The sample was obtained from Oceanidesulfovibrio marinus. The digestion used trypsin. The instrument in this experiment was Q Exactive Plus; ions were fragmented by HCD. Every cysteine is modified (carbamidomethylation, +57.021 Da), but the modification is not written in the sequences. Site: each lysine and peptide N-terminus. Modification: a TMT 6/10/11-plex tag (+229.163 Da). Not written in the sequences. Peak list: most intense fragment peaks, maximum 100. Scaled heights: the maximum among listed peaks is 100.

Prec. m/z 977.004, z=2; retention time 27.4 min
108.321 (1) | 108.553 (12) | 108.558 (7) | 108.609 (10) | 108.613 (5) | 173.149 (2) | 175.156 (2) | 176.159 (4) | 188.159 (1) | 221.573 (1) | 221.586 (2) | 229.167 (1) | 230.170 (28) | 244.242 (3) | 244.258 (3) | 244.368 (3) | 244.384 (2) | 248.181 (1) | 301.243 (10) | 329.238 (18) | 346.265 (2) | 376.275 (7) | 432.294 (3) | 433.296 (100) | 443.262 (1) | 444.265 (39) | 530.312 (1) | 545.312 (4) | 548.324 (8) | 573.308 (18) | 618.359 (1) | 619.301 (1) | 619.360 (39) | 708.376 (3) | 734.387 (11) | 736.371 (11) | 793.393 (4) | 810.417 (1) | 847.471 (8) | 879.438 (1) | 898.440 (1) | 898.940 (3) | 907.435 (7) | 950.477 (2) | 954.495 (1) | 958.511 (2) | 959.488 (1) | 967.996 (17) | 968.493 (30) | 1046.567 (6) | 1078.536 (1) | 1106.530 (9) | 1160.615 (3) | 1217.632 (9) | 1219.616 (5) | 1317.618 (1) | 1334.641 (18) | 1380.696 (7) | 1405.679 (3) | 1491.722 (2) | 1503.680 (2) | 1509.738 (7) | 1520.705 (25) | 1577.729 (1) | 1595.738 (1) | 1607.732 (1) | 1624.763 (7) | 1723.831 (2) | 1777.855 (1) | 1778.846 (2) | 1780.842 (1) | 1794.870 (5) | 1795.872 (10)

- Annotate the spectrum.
  433.296 -> y2; 444.265 -> b2; 619.360 -> y4; 968.493 -> prec-17^2; 230.170 -> intact tag; 1520.705 -> b12; 329.238 -> b1; 573.308 -> b3; 1334.641 -> b10; 967.996 -> prec-18^2; 734.387 -> y5; 736.371 -> b4; 301.243 -> a1; 1217.632 -> y10; 1106.530 -> b8; 548.324 -> y3; 847.471 -> y6; 907.435 -> b6; 1509.738 -> y12; 1380.696 -> y11; 376.275 -> y1; 1624.763 -> y13; 1046.567 -> y8; 1219.616 -> b9; 793.393 -> b5; 545.312 -> a3; 1160.615 -> y9; 1405.679 -> b11; 708.376 -> a4; 1503.680 -> b12-17; 1491.722 -> y12-18; 958.511 -> y7-17; 879.438 -> a6; 1577.729 -> b13; 530.312 -> y3-18; 1607.732 -> y13-17; 1078.536 -> a8; 1317.618 -> b10-17

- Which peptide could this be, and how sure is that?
  VN[Deamidated]EYGNAQLDADGK
Assignment confidence: near certain, 99%

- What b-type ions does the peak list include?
  b1, b2, b3, b4, b5, b6, b8, b9, b10, b11, b12 and b13.

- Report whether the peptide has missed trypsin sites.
  It has none.

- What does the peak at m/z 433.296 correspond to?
  The ion at m/z 433.296 is y2, corresponding to the last 2 residues (GK), charge 1+.